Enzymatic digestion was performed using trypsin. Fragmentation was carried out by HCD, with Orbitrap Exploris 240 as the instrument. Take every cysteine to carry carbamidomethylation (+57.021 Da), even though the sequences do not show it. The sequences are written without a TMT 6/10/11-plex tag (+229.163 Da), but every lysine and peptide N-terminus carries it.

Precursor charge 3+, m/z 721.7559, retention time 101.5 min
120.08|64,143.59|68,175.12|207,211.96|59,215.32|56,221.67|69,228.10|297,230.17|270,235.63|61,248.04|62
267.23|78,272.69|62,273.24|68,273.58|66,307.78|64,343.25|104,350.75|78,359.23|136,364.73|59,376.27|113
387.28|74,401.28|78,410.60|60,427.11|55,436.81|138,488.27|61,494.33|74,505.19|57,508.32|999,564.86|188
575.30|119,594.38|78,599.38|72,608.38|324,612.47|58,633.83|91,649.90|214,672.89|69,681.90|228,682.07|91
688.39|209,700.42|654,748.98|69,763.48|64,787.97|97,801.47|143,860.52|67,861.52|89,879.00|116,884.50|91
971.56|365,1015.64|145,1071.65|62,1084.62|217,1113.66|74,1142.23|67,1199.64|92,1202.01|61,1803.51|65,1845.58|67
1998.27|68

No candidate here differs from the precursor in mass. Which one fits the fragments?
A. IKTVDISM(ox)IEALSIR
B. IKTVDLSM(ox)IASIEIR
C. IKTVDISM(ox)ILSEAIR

IKTVDISM(ox)ILSEAIR, listed as C. Number of matched b and y ions: 11 for A, 11 for B and 14 for C.

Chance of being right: 99%
Labelled peaks: 175.12 y1; 359.23 y3; 488.27 y4; 575.30 y5; 688.39 y6; 801.47 y7; 343.25 b1; 350.75 b2++; 401.28 b3++; 1015.64 b5; 508.32 b5++; 564.86 b6++; 608.38 b7++; 681.90 b8++; 884.50 y8-CH4SO; 1084.62 y10-CH4SO; 1199.64 y11-CH4SO; 599.38 b7-H2O++; 672.89 b8-H2O++; 700.42 precursor-CH4SO+++; 230.17 intact tag